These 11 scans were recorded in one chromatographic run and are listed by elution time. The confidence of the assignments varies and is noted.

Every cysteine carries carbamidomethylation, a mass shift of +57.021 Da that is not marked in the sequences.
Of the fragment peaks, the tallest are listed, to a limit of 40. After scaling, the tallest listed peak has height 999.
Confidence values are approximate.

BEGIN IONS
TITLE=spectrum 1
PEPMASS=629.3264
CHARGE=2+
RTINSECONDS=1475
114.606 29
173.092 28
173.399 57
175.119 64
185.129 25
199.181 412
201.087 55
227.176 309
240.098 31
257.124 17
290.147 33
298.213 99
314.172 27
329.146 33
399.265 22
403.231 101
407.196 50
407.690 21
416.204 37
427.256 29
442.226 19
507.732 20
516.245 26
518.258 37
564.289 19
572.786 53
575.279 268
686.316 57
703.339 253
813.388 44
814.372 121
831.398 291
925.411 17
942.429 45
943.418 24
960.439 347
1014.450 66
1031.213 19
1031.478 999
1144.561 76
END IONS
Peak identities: 173.092 (internal-AE-CO), 175.119 (y1+), 185.129 (internal-LA), 199.181 (a2+), 201.087 (internal-AE), 227.176 (b2+), 257.124 (internal-QQ), 290.147 (y2+), 298.213 (b3+), 314.172 (internal-LAE), 329.146 (internal-AEQ), 403.231 (y3+), 407.196 (y7-H2O++), 407.690 (y7-NH3++), 416.204 (y7++), 427.256 (b4+), 507.732 (y9-NH3++), 516.245 (y9++), 518.258 (y4+), 572.786 (y10++), 575.279 (y5+), 686.316 (y6-NH3+), 703.339 (y6+), 813.388 (y7-H2O+), 814.372 (y7-NH3+), 831.398 (y7+), 942.429 (y8-H2O+), 943.418 (y8-NH3+), 960.439 (y8+), 1014.450 (y9-NH3+), 1031.478 (y9+), 1144.561 (y10+)
Match: LLAEQQGDLDR (secure)
Mods: none; Species: Ferrimicrobium acidiphilum

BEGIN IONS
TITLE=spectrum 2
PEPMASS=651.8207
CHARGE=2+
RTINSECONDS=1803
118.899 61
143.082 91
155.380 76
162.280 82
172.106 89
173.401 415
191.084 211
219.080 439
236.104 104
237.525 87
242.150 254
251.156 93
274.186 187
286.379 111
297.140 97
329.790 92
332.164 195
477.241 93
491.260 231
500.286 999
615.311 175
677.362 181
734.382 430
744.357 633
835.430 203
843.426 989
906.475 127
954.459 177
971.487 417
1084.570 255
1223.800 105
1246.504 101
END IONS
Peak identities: 191.084 (a2+), 219.080 (b2+), 242.150 (internal-LQ), 274.186 (y2+), 332.164 (b3+), 477.241 (y8-H2O++), 500.286 (y4+), 615.311 (y5+), 744.357 (y6+), 843.426 (y7+), 954.459 (y8-NH3+), 971.487 (y8+), 1084.570 (y9+)
Match: SMLQVEDPEVR (secure)
Mods: none; Species: Ferrimicrobium acidiphilum

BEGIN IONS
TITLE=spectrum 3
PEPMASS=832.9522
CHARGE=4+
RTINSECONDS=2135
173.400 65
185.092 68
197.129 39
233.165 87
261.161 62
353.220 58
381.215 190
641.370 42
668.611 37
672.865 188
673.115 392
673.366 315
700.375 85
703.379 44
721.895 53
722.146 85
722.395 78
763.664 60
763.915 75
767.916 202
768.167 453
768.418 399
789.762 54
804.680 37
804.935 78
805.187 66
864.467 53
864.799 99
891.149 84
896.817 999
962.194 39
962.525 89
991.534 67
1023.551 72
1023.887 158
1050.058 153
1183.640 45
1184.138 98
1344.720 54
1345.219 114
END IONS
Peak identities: 233.165 (a2+), 261.161 (b2+), 381.215 (internal-PSPV), 641.370 (b6+), 700.375 (y21+++), 703.379 (y14++), 767.916 (y32++++), 768.167 (y32++++ M+1), 768.418 (y32++++ M+2), 804.680 (y33++++), 804.935 (y33++++ M+1), 805.187 (y33++++ M+2), 864.467 (y27+++), 864.799 (y27+++ M+1), 896.817 (y28+++), 962.194 (y30+++), 962.525 (b20++), 1023.551 (y32+++), 1023.887 (y32+++ M+1), 1050.058 (y21++), 1183.640 (y24++), 1184.138 (y24++ M+1), 1344.720 (y28++), 1345.219 (y28++ M+1)
Match: LFPSPVPPGAPAVPSHTTLGHGPTGPVSVLQTGR (uncertain)

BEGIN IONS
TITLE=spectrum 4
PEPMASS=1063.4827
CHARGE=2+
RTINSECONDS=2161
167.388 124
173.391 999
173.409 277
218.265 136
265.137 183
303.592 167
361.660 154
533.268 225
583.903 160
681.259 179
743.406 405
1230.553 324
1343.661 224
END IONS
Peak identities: 533.268 (y5+), 743.406 (y7+), 1230.553 (y11+), 1343.661 (y12+)
Match: TEYLEM[Oxidation]INEEDPLTAEGR (uncertain)

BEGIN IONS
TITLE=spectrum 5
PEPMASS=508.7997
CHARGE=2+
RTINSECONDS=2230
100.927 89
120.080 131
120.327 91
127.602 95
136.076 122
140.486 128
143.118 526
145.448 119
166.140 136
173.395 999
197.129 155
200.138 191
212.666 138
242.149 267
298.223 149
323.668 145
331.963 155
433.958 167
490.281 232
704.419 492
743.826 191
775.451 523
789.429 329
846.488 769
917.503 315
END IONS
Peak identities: 143.118 (a2+), 242.149 (b3+), 490.281 (y4+), 704.419 (y6+), 775.451 (y7+), 846.488 (y8+)
Match: GIAATLALMR (probable)
Mods: none; Species: Ferrimicrobium acidiphilum

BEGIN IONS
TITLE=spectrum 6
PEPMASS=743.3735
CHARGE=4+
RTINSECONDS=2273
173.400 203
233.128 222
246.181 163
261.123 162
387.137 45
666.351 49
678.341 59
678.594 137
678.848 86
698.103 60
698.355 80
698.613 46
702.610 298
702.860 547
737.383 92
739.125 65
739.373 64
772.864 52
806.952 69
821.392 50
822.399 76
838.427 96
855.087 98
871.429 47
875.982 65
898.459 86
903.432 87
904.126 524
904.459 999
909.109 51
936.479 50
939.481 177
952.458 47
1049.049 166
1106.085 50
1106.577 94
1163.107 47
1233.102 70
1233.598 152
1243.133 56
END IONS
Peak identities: 233.128 (a2+), 246.181 (y2+), 261.123 (b2+), 387.137 (internal-PEC), 666.351 (y6+), 678.341 (y24++++), 678.594 (y24++++ M+1), 678.848 (y24++++ M+2), 702.610 (y25++++), 702.860 (y25++++ M+1), 737.383 (y7+), 739.125 (parent-NH3++++), 739.373 (parent-NH3++++ M+1), 806.952 (y15++), 821.392 (y8-NH3+), 838.427 (y8+), 904.126 (y24+++), 904.459 (y24+++ M+1), 909.109 (b24+++), 936.479 (y25+++), 939.481 (y9+), 952.458 (b16++), 1049.049 (y19++), 1106.085 (y20++)
Match: YPPECLNPSYHYLAVVKTTAGTFDVK (probable)
Mods: only the fixed ones; Species: Ferrimicrobium acidiphilum

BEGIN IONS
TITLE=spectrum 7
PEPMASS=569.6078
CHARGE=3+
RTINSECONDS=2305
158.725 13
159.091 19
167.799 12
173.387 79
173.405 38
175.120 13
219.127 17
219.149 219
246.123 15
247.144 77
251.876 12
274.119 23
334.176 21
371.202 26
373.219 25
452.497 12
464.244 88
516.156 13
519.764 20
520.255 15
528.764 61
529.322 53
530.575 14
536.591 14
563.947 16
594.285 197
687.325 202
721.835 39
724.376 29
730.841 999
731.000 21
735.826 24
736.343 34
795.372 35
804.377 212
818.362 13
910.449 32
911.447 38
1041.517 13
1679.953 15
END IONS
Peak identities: 159.091 (W immonium), 175.120 (y1+), 219.149 (a2+), 246.123 (internal-SW-CO), 247.144 (b2+), 274.119 (internal-SW), 334.176 (b3+), 371.202 (y6++), 373.219 (y3+), 464.244 (y7++), 519.764 (y8-H2O++), 520.255 (b4+), 528.764 (y8++), 529.322 (y4+), 594.285 (y9++), 687.325 (y10++), 721.835 (y11-H2O++), 724.376 (y6-NH3+), 730.841 (y11++), 795.372 (y12-H2O++), 804.377 (y12++), 910.449 (y7-NH3+)
Match: VFSWMEWPDRPTR (secure)
Mods: none; Species: Ferrimicrobium acidiphilum

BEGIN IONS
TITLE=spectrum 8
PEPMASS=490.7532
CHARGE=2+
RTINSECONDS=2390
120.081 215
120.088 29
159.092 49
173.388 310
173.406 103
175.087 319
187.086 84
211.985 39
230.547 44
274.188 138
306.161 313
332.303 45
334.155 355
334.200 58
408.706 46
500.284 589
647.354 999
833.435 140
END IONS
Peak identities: 120.081 (F immonium), 159.092 (W immonium), 274.188 (y2+), 306.161 (a2+), 334.155 (b2+), 408.706 (y6-NH3++), 500.284 (y4+), 647.354 (y5+), 833.435 (y6+)
Match: FWFPEVR (secure)
Mods: none; Species: Ferrimicrobium acidiphilum

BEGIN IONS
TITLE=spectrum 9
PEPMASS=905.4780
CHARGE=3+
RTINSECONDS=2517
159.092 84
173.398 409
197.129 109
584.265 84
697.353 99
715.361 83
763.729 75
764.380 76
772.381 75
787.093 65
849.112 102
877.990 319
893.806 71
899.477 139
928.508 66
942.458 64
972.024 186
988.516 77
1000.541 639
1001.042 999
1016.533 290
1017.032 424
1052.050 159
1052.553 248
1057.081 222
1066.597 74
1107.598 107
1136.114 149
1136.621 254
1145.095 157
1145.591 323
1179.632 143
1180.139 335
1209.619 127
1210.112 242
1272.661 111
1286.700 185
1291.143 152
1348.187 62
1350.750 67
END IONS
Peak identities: 584.265 (b7-H2O+), 697.353 (b8-H2O+), 715.361 (b8+), 772.381 (b9+), 877.990 (y17++), 899.477 (parent-H2O+++), 928.508 (y18++), 942.458 (b11-H2O+), 972.024 (y19++), 1000.541 (y20++), 1001.042 (y20++ M+1), 1057.081 (y21++), 1066.597 (y10+), 1107.598 (y22++), 1136.114 (y23++), 1136.621 (y23++ M+1), 1179.632 (y24++), 1180.139 (y24++ M+1), 1209.619 (b14-H2O+), 1272.661 (y26++), 1350.750 (y13+)
Match: GIGESGTIGSTPAVHNAVVDALSHLGVR (probable)
Mods: none; Species: Ferrimicrobium acidiphilum

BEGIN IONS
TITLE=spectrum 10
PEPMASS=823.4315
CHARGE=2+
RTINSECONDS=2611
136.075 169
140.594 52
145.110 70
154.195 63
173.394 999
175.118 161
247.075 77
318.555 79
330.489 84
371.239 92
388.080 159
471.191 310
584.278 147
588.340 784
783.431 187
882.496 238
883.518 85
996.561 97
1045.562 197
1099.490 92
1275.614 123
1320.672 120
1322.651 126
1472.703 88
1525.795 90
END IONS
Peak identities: 136.075 (Y immonium), 175.118 (y1+), 247.075 (internal-MD), 371.239 (y3+), 471.191 (b4+), 584.278 (b5+), 588.340 (y9++), 783.431 (y6-NH3+), 882.496 (y7-NH3+), 1045.562 (y8-NH3+), 1275.614 (b10+)
Match: [Gln->pyro-Glu]-QIMDLYVCLRPVR (probable)
Mods: cyclisation to pyroglutamate on the N-terminus; Species: Ferrimicrobium acidiphilum

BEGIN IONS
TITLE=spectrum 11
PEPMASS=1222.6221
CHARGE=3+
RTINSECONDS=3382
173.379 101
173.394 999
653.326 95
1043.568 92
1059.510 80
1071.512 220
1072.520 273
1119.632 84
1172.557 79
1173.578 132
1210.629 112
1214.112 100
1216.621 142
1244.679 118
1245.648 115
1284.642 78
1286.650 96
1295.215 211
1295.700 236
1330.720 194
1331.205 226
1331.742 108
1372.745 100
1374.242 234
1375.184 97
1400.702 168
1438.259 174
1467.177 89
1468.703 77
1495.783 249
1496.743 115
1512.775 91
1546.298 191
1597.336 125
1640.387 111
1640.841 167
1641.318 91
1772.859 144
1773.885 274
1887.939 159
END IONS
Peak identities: 1216.621 (parent-H2O+++), 1244.679 (y22++), 1295.215 (y23++), 1330.720 (y24++), 1374.242 (y25++), 1438.259 (y26++), 1495.783 (y27++), 1546.298 (y28++)
Match: IDASSTTDQSATNFALAALTALTQEIDLEETLRR (uncertain)

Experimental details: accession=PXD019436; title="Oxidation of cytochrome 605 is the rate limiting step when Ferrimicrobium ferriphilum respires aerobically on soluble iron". Source species: Ferrimicrobium acidiphilum DSM 19497. The proteins underwent trypsin digestion. Fragment spectra were generated by HCD and measured on Orbitrap Fusion.